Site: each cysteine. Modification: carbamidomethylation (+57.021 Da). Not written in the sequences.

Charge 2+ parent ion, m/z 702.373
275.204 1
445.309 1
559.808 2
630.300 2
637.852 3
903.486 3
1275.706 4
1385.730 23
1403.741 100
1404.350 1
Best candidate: EGVSKEEAEGLKK (highly likely, 90%)
Mods: none; Explained intensity: 80%; Cleavages seen: 6 of 12; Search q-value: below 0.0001; Source protein: Large ribosomal subunit protein bL12 (rplL, A5FIJ2); Position in protein: 99-111; Neutral mass: 1402.731 Da
Peaks accounted for: 275.204: y2+; 445.309: y4+; 559.808: y10++; 630.300: b6+; 637.852: y12++; 903.486: y8+; 1403.741: prec+

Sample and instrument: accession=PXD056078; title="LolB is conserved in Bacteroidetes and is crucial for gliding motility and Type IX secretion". The sample derives from Flavobacterium johnsoniae. Proteolysis: trypsin. These spectra were measured on timsTOF Pro.